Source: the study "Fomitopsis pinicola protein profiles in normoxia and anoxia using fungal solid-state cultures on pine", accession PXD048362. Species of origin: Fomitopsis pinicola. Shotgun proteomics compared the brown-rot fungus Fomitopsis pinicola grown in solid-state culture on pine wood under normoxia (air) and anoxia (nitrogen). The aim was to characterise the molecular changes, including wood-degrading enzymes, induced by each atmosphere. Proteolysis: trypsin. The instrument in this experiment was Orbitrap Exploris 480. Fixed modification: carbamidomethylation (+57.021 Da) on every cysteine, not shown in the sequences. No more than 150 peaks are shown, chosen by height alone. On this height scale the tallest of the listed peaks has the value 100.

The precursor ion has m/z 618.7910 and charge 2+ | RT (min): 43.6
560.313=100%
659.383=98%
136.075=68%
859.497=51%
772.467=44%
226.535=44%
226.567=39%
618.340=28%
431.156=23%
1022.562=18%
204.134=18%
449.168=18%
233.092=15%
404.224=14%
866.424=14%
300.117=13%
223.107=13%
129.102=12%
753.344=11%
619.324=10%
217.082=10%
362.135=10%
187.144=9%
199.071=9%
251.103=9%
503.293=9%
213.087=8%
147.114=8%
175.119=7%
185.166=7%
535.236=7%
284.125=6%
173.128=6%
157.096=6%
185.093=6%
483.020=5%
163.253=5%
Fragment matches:
- y1, 147.114
- y2, 204.134
- y5, 535.236
- y7, 753.344
- y8, 866.424
- b2, 185.093
- b3, 300.117
- y1-H2O, 129.102
- a2, 157.096
Putative peptide: SPDALAFSEDGK [90%]
Mods: none | Chemical formula: C53H81N13O21 | Monoisotopic mass: 1235.5670 Da | Error: +0.4 ppm | Share of listed intensity explained: 12% | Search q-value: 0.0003 | Precursor neutral mass: 1235.567 Da